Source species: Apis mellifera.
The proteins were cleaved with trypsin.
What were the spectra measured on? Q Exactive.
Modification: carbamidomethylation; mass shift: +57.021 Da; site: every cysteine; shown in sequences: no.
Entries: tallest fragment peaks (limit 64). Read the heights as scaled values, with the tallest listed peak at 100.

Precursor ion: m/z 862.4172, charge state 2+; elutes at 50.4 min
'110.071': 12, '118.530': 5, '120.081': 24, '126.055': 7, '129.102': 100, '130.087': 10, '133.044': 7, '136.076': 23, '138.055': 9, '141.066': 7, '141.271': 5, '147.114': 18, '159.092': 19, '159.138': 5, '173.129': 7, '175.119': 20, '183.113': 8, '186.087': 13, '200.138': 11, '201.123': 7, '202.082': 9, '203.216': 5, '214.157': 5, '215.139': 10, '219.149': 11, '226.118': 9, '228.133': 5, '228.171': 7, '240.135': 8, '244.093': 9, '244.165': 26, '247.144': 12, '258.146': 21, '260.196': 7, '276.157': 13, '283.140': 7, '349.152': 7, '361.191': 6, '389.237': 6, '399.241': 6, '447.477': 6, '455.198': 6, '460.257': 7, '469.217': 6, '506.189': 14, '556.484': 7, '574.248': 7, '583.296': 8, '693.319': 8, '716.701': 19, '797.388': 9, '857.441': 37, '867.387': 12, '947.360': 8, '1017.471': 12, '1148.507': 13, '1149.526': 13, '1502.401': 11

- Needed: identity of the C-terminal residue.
  Lysine, i.e. K.

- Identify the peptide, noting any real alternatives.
  KVYNAMCPNAWIEK (confidence 99%)

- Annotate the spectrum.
  y1-H2O (129.102); y1-NH3 (130.087); C(cam) immonium (133.044); Y immonium (136.076); y1 (147.114); W immonium (159.092); b2 (228.171); y2-H2O (258.146); y2 (276.157); int PNA (283.140); int YNA (349.152); y3 (389.237); int PNAW (469.217); y7 (857.441); b7 (867.387); y8 (1017.471); y9 (1148.507); b10 (1149.526)

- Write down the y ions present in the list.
  y1, y2, y3, y7, y8 and y9.

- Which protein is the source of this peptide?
  Cytochrome c oxidase subunit (100359409, A0A7M6US06), residues 65 to 78.

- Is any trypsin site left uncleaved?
  Cleavage did not occur after K1; the total is 1.